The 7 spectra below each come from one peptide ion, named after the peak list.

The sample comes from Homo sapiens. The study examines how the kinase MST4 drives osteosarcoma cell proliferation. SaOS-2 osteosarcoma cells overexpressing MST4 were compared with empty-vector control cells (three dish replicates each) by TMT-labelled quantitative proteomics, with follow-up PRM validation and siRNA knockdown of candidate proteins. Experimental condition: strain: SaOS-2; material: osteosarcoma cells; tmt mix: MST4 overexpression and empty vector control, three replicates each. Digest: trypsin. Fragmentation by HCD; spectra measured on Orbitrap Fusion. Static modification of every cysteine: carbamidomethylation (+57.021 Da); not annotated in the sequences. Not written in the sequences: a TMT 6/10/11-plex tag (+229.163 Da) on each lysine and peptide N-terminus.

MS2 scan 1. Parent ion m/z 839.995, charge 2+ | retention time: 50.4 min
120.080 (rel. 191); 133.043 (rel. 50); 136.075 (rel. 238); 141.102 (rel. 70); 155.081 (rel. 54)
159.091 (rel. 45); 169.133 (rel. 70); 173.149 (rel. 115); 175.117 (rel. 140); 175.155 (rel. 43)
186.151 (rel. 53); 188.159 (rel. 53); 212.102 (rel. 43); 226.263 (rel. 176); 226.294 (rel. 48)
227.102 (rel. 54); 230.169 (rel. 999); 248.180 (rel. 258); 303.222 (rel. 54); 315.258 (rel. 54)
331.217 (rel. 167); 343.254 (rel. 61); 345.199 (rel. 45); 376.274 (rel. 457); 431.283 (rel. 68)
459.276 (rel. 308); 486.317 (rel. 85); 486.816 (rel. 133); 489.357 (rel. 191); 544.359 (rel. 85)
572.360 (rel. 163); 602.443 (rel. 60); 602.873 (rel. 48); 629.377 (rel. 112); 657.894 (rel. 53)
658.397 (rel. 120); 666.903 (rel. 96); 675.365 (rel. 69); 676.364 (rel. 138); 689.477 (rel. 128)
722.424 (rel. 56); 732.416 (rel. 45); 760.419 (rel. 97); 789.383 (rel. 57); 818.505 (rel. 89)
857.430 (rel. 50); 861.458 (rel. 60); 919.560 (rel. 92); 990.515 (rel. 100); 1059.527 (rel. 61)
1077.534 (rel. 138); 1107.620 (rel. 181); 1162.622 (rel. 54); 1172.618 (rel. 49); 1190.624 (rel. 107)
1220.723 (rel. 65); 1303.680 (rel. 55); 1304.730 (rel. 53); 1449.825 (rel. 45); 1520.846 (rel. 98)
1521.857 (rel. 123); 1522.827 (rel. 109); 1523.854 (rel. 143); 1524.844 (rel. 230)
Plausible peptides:
1) TQIGMTESLLK (confidence 99%)
Identified fragments:
230.169,tag ion
376.274,y1
459.276,b2
489.357,y2
1107.620,y8
331.217,b1
572.360,b3
1077.534,b8
689.477,y4
629.377,b4
1190.624,b9
990.515,b7
760.419,b5
919.560,y6
818.505,y5
544.359,a3
431.283,a2
1220.723,y9
1059.527,b8-H2O
861.458,b6
602.443,y3
1162.622,a9
303.222,a1
1172.618,b9-H2O

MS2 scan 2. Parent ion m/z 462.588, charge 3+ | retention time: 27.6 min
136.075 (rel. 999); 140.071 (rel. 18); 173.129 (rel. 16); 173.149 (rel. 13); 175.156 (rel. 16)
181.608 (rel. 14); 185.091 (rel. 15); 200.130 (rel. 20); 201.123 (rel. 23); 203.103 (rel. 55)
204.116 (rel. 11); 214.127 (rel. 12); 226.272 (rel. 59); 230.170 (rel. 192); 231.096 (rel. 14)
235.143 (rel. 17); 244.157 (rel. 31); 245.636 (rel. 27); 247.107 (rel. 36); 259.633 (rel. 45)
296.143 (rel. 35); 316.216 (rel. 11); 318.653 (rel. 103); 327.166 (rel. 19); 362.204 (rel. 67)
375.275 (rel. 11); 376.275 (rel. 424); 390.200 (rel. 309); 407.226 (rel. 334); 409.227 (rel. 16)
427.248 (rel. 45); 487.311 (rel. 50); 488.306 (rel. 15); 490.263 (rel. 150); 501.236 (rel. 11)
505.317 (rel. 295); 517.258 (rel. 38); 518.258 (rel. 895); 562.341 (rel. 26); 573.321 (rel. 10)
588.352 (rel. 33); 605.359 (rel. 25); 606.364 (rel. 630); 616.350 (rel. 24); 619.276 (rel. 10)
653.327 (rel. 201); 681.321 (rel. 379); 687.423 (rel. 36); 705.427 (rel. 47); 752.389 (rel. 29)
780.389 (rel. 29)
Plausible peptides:
1) CQYVTEK (confidence 99%)
Identified fragments:
136.075,imm Y
518.258,b2
606.364,y3
376.275,y1
681.321,b3
390.200,b1
505.317,y2
653.327,a3
230.170,tag ion
490.263,a2
362.204,a1
203.103,int TE-CO
487.311,y2-H2O
705.427,y4
687.423,y4-H2O
588.352,y3-H2O
244.157,y2-H2O++
780.389,b4
752.389,a4
201.123,int VT
173.129,int VT-CO
231.096,int TE
501.236,b2-NH3

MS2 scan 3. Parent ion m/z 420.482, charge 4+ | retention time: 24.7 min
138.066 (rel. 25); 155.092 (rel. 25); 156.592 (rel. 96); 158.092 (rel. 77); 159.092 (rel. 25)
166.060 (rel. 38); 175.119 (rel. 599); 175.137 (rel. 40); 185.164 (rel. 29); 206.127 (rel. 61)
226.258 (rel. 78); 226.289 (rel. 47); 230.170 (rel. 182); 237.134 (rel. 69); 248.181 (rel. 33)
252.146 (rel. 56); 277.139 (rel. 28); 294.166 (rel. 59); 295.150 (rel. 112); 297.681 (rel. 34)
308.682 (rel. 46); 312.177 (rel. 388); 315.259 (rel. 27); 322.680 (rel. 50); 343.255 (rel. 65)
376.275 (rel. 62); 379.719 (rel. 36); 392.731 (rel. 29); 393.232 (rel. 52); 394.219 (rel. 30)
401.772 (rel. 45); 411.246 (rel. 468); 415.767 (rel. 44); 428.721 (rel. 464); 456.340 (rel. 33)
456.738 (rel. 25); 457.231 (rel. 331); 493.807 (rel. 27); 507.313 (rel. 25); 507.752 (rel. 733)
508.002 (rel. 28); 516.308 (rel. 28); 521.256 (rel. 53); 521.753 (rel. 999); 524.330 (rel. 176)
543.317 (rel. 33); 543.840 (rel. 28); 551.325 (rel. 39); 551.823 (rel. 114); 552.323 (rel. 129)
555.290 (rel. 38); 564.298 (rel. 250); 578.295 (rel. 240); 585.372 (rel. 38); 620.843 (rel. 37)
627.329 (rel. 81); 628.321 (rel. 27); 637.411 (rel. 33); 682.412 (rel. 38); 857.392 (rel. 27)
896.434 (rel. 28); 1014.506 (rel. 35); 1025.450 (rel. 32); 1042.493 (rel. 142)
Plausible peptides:
1) EREPDGELLVHR (confidence 99%)
Identified fragments:
521.753,b7++
175.119,y1
411.246,y3
428.721,b5++
312.177,y2
457.231,b6++
578.295,b8++
230.170,tag ion
524.330,y4
1042.493,b7
295.150,y2-NH3
156.592,y2++
627.329,b3-NH3
158.092,y1-NH3
237.134,int VH
206.127,y3++
294.166,y2-H2O
393.232,y3-H2O
322.680,b3++
1014.506,a7
637.411,y5
394.219,y3-NH3
896.434,b6-NH3

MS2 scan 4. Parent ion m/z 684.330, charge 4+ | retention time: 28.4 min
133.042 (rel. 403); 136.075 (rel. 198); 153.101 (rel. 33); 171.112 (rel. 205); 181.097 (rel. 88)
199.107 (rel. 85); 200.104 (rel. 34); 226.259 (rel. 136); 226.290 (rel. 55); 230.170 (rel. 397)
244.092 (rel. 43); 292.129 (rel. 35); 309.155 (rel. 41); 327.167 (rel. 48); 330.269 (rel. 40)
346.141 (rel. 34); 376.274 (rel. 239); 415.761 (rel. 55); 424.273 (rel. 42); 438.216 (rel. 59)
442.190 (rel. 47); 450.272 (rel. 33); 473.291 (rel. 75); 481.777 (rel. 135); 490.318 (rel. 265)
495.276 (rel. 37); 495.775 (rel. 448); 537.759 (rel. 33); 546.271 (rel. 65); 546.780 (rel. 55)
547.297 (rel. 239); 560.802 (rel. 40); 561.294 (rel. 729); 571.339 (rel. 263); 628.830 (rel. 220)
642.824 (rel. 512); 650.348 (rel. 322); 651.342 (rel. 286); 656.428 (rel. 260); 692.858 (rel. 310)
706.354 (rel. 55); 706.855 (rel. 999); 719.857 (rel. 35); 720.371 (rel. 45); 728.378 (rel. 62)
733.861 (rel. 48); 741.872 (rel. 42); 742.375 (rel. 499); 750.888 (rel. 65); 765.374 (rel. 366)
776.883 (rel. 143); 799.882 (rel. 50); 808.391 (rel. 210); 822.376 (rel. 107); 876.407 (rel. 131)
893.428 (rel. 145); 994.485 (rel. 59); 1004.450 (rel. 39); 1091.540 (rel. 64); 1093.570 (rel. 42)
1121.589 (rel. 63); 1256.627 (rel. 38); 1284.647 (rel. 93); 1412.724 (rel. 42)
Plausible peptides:
1) KENCMYQACPTQDCNK (confidence 99%)
Identified fragments:
706.855,b7++
561.294,b5++
642.824,b6++
742.375,b8++
495.775,b4++
133.042,imm C(cam)
230.170,tag ion
765.374,y4
650.348,y3
490.318,y2
376.274,y1
171.112,int PT-CO
136.075,imm Y
893.428,y5
876.407,y5-NH3
1284.647,b6
181.097,int PT-H2O
199.107,int PT
473.291,y2-NH3
546.271,y7++
1091.540,y7
1121.589,b5
994.485,y6
438.216,y5-H2O++
415.761,b3++
733.861,b8-NH3++
327.167,int PTQ
442.190,int PTQD
244.092,int EN
309.155,int PTQ-H2O
292.129,int YQ
200.104,int QA
537.759,y7-NH3++

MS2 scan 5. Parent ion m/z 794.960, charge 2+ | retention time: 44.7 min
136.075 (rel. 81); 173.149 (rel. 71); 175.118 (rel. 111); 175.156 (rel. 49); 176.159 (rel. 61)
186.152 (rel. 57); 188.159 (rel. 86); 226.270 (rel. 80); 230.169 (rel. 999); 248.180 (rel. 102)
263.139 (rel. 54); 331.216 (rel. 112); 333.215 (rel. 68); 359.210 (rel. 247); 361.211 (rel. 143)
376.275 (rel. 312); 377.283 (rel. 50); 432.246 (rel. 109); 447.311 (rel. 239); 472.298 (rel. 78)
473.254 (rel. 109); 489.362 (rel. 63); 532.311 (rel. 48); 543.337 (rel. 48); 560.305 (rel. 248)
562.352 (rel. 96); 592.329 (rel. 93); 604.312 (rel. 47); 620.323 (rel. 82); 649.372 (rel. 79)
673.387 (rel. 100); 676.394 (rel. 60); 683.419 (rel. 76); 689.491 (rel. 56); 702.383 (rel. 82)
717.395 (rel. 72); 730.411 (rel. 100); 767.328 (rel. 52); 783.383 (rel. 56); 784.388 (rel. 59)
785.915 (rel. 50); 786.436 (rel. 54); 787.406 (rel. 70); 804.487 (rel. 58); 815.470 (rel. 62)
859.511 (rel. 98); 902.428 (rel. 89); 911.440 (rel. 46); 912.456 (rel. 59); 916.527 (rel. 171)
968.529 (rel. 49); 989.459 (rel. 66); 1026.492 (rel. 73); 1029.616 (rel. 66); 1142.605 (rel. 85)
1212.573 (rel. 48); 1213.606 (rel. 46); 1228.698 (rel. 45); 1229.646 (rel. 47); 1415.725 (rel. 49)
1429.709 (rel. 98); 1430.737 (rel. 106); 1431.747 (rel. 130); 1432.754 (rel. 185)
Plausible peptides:
1) MAQLGPISDAK (confidence 99%)
Identified fragments:
230.169,tag ion
376.275,y1
560.305,b3
447.311,y2
916.527,y7
361.211,b1
432.246,b2
730.411,b5
673.387,b4
859.511,y6
1142.605,b9
649.372,y4
333.215,a1
1029.616,y8
786.436,precursor-NH3++
532.311,a3
1228.698,y10

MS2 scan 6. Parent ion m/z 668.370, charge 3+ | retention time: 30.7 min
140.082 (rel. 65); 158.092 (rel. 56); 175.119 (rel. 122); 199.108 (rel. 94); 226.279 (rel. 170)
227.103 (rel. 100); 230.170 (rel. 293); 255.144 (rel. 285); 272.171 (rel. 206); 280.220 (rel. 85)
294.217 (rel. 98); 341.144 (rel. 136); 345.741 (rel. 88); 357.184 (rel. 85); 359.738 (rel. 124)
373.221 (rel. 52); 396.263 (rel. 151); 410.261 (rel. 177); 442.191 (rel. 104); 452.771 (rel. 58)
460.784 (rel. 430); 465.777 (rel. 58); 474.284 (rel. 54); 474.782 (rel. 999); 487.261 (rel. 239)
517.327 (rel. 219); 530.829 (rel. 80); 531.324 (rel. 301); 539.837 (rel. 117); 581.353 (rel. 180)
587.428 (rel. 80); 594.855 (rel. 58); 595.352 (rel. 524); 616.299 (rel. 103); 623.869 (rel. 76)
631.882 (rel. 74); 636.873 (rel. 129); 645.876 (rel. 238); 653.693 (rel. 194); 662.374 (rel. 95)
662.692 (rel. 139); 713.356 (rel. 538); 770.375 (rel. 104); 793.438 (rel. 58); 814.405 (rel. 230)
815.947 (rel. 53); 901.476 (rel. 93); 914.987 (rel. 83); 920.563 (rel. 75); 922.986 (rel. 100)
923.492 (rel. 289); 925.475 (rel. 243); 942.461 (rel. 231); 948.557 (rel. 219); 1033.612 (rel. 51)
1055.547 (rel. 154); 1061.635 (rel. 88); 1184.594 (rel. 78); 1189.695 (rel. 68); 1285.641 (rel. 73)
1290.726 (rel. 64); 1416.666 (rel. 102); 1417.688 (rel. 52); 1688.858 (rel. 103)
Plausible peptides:
1) KMTEIQTPENTPR (confidence 99%)
Identified fragments:
474.782,b4++
713.356,y6
595.352,b6++
531.324,b5++
230.170,tag ion
255.144,y2-NH3
487.261,y4
645.876,b7++
942.461,y8
814.405,y7
948.557,b4
272.171,y2
410.261,b3++
1055.547,y9
662.692,precursor-NH3+++
341.144,int PEN
636.873,b7-H2O++
359.738,b2++
175.119,y1
442.191,int TPEN
616.299,y5
1416.666,y12
227.103,int PE
294.217,b1++
662.374,precursor-H2O+++
199.108,int TP
1061.635,b5
357.184,y6++
914.987,b12++
587.428,b1
1184.594,y10
920.563,a4
1285.641,y11
1189.695,b6
465.777,b4-H2O++
158.092,y1-NH3
815.947,b10++
373.221,y3

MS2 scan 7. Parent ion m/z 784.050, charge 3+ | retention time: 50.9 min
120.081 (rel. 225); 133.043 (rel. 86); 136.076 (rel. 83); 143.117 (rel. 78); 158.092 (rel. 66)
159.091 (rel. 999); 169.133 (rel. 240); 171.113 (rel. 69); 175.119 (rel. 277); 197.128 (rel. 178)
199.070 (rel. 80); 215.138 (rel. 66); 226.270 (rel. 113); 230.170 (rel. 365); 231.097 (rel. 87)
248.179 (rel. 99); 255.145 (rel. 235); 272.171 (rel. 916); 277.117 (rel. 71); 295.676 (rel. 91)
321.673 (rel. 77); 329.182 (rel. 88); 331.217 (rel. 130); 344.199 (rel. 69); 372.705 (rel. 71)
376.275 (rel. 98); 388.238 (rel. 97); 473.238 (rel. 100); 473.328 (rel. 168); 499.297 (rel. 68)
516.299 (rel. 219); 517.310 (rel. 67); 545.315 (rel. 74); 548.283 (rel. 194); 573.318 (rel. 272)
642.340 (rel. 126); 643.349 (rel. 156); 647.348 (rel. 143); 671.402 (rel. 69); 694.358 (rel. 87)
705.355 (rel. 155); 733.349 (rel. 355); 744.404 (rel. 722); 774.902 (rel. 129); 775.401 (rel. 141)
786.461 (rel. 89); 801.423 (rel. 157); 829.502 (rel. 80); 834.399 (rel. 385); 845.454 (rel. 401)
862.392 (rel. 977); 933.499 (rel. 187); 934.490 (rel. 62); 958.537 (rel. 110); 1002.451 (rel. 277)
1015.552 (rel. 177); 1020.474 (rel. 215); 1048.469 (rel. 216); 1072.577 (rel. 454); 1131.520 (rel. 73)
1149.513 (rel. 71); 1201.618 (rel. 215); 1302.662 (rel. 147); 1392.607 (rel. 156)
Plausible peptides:
1) TGQGCEWTEGGITPVFEPR (confidence 99%)
Identified fragments:
159.091,imm W
862.392,b6
272.171,y2
744.404,y6
1072.577,y10
845.454,y7
834.399,a6
230.170,tag ion
733.349,b5
175.119,y1
573.318,b4
169.133,int PV-CO
255.145,y2-NH3
120.081,imm F
516.299,b3
1048.469,b7
1020.474,a7
1201.618,y11
548.283,y4
197.128,int PV
1015.552,y9
1392.607,b11
705.355,a5
1302.662,y12
647.348,y5
331.217,b1
958.537,y8
473.238,int PVFE
388.238,b2
329.182,int GGIT
231.097,int TE
133.043,imm C(cam)
143.117,int GI-CO
277.117,int FE
372.705,y6++
1149.513,b8
171.113,int GI
215.138,int IT
158.092,y1-NH3